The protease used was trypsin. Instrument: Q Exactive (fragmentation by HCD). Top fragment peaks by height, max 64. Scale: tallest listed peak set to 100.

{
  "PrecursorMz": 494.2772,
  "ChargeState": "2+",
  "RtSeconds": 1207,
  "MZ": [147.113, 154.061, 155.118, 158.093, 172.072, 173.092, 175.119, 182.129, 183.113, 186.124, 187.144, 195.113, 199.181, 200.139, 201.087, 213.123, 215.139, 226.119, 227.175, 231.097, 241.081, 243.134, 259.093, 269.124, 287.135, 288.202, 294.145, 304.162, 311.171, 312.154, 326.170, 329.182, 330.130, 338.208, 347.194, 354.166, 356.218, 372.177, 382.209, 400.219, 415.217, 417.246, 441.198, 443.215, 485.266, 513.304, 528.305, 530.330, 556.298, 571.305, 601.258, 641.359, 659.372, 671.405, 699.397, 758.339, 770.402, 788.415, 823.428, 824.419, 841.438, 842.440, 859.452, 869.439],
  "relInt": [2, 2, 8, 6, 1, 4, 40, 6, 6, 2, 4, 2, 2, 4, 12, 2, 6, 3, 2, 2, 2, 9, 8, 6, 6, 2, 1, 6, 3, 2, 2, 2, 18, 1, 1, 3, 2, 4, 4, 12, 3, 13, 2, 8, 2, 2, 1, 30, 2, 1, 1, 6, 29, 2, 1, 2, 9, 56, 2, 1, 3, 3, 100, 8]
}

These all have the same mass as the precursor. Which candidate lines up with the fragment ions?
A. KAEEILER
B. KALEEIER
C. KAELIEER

Answer: A (KAEEILER).

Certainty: 99%
Fragment assignments: 158.093: y1-NH3 | 173.092: int. AE-CO | 175.119: y1 | 182.129: b2-H2O | 183.113: b2-NH3 | 199.181: int. IL-CO | 200.139: b2 | 201.087: int. AE | 215.139: int. EI-CO | 227.175: int. IL | 231.097: int. EE-CO | 241.081: int. EE-H2O | 243.134: int. EI | 259.093: int. EE | 287.135: y2-NH3 | 304.162: y2 | 311.171: b3-H2O | 312.154: b3-NH3 | 329.182: b3 | 330.130: int. AEE | 338.208: int. EIL-H2O | 354.166: int. EEI-H2O | 356.218: int. EIL | 372.177: int. EEI | 400.219: y3-NH3 | 417.246: y3 | 441.198: b4-NH3 | 443.215: int. AEEI | 513.304: y4-NH3 | 530.330: y4 | 571.305: b5 | 641.359: y5-H2O | 659.372: y5 | 770.402: y6-H2O | 788.415: y6 | 841.438: y7-H2O | 859.452: y7